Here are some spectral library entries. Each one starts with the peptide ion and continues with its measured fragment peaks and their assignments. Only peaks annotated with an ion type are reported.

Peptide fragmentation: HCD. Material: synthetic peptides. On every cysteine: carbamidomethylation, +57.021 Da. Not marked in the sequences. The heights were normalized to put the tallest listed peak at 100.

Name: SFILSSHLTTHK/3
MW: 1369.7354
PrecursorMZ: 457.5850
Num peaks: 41
110.071 4 immonium H
120.081 9 immonium F
129.102 4 y1-H2O
130.086 2 y1-NH3
147.113 5 y1
199.180 13 IL-CO internal
201.123 2 LS internal
207.112 100 a2
227.175 7 IL internal
233.164 4 FI-CO internal
235.107 30 b2
261.159 2 FI internal
266.162 2 y2-H2O
284.171 3 y2
312.129 1 SSH internal
314.206 1 ILS internal
348.190 5 b3
359.701 2 y6-H2O^2
368.709 6 y6^2
379.552 1 y10^3
385.218 2 y3
403.219 2 y7-H2O^2
412.223 7 y7^2
425.214 2 LSSH internal
446.735 7 y8-H2O^2
455.740 28 y8^2
468.254 1 y4-H2O
486.268 6 y4
503.277 13 y9-H2O^2
512.282 56 y9^2
559.818 13 y10-H2O^2
568.823 60 y10^2
581.335 1 y5-H2O
599.353 6 y5
642.357 2 y11^2
642.852 3 y11^2 M+1
736.409 4 y6
823.442 4 y7
892.458 3 y8-H2O
910.472 17 y8
1023.561 3 y9
ID confidence: firm, 99%

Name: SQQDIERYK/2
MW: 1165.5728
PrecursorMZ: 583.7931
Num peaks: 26
129.102 30 y1-H2O
130.086 9 y1-NH3
147.113 42 y1
188.102 6 a2
199.071 13 b2-NH3
216.098 76 b2
310.176 12 y2
344.155 14 b3
459.184 28 b4
466.277 32 y3
467.242 11 y7-H2O^2
467.735 11 y7-NH3^2
476.248 57 y7^2
531.763 15 y8-NH3^2
540.276 14 y8^2
572.268 9 b5
575.286 65 prec-NH3^2
595.320 34 y4
701.309 6 b6
708.402 35 y5
823.432 50 y6
857.408 16 b7
933.479 12 y7-H2O
934.467 11 y7-NH3
951.488 100 y7
1020.472 21 b8
ID confidence: firm, 99%

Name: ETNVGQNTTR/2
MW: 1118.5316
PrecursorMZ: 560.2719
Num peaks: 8
203.102 9 a2
213.086 19 b2-H2O
327.132 23 b3-H2O
491.257 10 y4
619.307 11 y5
676.336 100 y6
775.414 18 y7
889.446 19 y8
ID confidence: firm, 99%